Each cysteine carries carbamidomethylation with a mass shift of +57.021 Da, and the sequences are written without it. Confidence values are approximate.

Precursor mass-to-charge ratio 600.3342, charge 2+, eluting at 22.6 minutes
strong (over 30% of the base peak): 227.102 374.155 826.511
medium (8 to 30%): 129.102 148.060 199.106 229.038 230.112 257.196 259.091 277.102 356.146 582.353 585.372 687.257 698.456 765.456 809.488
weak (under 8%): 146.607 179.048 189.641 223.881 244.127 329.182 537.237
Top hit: KKTQVLQPEE, probability 99%
Modified residues: none | Molecular formula: C52H90N14O18 | Matched intensity: 75% | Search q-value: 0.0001 | Protein: Mitochondrial inner membrane m-AAA protease component AFG3L2 (AFG3L2, Q9Y4W6) | Protein positions: 558-567 | Taxon: Homo sapiens | Residues whose order the peaks leave open: T3-V5
Annotated peaks:
m/z 148.060: y1
m/z 199.106: int PE-CO
m/z 227.102: int PE
m/z 230.112: int TQ
m/z 257.196: b2
m/z 259.091: y2-H2O
m/z 277.102: y2
m/z 329.182: int TQV
m/z 356.146: y3-H2O
m/z 374.155: y3
m/z 585.372: b5
m/z 698.456: b6
m/z 809.488: b7-NH3
m/z 826.511: b7

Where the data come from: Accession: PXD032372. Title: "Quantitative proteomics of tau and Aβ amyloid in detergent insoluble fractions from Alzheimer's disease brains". The specimen is from Homo sapiens. The sample: material: frontal cortex; clinical group: Alzheimer's disease. Proteins were digested with Lys-N. Spectra were acquired by HCD fragmentation; the instrument was Orbitrap Eclipse.